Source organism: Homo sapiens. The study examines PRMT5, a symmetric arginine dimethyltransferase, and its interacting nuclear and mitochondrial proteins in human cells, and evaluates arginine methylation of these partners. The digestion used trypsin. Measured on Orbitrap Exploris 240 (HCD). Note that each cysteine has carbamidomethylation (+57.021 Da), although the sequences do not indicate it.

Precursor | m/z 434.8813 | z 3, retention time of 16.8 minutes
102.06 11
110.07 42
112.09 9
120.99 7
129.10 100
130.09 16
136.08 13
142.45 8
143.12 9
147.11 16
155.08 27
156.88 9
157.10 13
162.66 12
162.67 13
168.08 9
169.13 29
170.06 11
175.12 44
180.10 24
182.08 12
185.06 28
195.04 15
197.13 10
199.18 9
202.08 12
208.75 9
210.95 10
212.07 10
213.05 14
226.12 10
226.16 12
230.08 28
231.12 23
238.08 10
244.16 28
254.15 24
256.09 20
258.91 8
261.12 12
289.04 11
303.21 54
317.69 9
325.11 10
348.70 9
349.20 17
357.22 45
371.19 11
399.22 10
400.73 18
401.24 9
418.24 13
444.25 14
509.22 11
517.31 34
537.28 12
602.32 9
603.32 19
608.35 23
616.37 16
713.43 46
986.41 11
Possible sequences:
- DNADSSPVVDKR (very strong, 99%)
PTMs: none | Precursor error: +0.7 ppm | Matched intensity: 34% | Cleavages seen: 9 of 11 | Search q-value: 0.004 | Protein match: Kinectin (KTN1, Q86UP2) | Protein's organism: Homo sapiens | Measured neutral mass: 1301.622 Da | Cleavage: one end was not made by the enzyme | Residues whose order the peaks leave open: D1-N2, A3-D4
What each peak is: 175.12 is y1, 303.21 is y2, 418.24 is y3, 517.31 is y4, 616.37 is y5, 713.43 is y6, 357.22 is y6++, 400.73 is y7++, 444.25 is y8++, 537.28 is y10++, 230.08 is b2, 348.70 is y6-NH3++, 212.07 is b2-H2O, 213.05 is b2-NH3, 202.08 is a2, 371.19 is internal SSPV, 112.09 is imm R-NH3